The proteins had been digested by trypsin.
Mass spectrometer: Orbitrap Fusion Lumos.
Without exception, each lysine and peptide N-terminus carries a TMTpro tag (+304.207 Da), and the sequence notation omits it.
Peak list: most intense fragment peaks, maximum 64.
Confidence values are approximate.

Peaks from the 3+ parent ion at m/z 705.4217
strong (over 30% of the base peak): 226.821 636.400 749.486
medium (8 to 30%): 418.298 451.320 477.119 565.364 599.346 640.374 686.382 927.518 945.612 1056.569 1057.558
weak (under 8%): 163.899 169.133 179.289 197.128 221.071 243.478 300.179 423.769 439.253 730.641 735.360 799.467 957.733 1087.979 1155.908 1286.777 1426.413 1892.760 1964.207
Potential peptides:
- IFALPVIEQISPVLS[Formyl]R (0.80)
Fragment assignments: {"int. PV-28": 169.133, "int. PV": 197.128, "y(5)(2+)": 300.179, "b(1)": 418.298, "int. PVIE": 439.253, "b(2)": 565.364, "y(5)": 599.346, "b(3)": 636.400, "y(6)": 686.382, "b(4)": 749.486, "y(7)": 799.467, "y(8)": 927.518, "b(6)": 945.612, "y(9)": 1056.569}